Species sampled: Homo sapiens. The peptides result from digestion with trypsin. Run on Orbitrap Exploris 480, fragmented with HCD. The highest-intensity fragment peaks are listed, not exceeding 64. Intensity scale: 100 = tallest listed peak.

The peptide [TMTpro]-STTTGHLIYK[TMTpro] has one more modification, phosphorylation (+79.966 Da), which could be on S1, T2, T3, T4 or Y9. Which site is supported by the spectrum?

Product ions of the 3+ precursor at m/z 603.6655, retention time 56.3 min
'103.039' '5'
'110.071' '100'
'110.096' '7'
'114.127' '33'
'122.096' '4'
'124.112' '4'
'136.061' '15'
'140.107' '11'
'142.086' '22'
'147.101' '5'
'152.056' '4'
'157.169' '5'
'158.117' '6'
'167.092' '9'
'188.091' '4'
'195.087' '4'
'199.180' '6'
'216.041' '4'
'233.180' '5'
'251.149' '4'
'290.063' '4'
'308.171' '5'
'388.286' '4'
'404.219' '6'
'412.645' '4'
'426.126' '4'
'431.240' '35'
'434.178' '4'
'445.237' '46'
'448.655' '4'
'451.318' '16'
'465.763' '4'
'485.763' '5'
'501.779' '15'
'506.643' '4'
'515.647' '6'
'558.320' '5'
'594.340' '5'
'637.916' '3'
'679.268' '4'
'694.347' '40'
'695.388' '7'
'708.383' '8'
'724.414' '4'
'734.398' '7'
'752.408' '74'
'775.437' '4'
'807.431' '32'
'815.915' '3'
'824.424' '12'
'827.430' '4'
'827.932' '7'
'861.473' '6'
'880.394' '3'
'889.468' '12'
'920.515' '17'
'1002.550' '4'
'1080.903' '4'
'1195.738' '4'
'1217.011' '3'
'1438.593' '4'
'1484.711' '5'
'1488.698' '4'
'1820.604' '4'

On the basis of b6 2+ at 445.237, y2 at 694.347 and b5 at 752.408, the site that fits is Y9, not T4. ion(s): b6 2+ at 445.237, y2 at 694.347 and b5 at 752.408 | fits: Y9 | does not fit: T3. Agreement with b6 2+ at 445.237, y2 at 694.347 and b5 at 752.408 is found for Y9 but not for T2. It is on Y9, making the peptide [TMTpro]-STTTGHLIY[Phospho]K[TMTpro].

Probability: 0.99
Peak annotations: 110.071 -> imm H, 167.092 -> GH-CO internal, 195.087 -> GH internal, 216.041 -> imm Y(ph), 251.149 -> HL internal, 308.171 -> GHL internal, 404.219 -> y3 2+, 445.237 -> b6 2+, 451.318 -> y1, 501.779 -> b7 2+, 558.320 -> b8 2+, 594.340 -> b3, 694.347 -> y2, 695.388 -> b4, 724.414 -> a5, 734.398 -> b5-H2O, 752.408 -> b5, 807.431 -> y3, 861.473 -> a6, 889.468 -> b6, 920.515 -> y4, 1002.550 -> b7